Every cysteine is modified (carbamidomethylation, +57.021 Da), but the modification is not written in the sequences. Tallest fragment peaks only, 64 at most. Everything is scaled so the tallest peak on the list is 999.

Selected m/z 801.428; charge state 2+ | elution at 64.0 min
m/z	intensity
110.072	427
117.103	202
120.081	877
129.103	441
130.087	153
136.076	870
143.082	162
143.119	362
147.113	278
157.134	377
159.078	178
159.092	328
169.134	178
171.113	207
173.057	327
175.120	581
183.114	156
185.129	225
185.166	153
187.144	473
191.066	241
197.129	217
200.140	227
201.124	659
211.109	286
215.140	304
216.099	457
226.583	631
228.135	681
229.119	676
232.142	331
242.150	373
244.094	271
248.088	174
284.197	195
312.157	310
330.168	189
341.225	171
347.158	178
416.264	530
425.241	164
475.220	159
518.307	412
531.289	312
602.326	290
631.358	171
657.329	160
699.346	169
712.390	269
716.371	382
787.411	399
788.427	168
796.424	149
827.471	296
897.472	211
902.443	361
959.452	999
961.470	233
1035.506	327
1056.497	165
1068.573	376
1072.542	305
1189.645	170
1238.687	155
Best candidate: EVTIVNTGTVLQVGDG
Certainty: highly likely
PTMs: none; Elemental formula: C68H116N18O26; Calculated mass: 1600.8308 Da; Intensity explained: 19%; Protein's organism: Arabidopsis thaliana; Measured neutral mass: 1600.841 Da
Labelled peaks:
- y2-H2O, 173.057
- y2, 191.066
- a2, 201.124
- b2-H2O, 211.109
- b2, 229.119
- y3, 248.088
- b3-H2O, 312.157
- b3, 330.168
- y4, 347.158
- b4-H2O, 425.241
- y5, 475.220
- y8, 788.427
- b8-H2O, 796.424
- b9-H2O, 897.472
- b12-NH3, 1238.687

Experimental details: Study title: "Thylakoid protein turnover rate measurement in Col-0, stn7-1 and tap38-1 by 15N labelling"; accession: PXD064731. The sample derives from Arabidopsis thaliana. Experimental condition: strain: Col-0; genotype: wild type; treatment: 15N metabolic labelling. Protein cleavage by trypsin. Acquisition details: instrument Orbitrap Exploris 240, fragmentation HCD.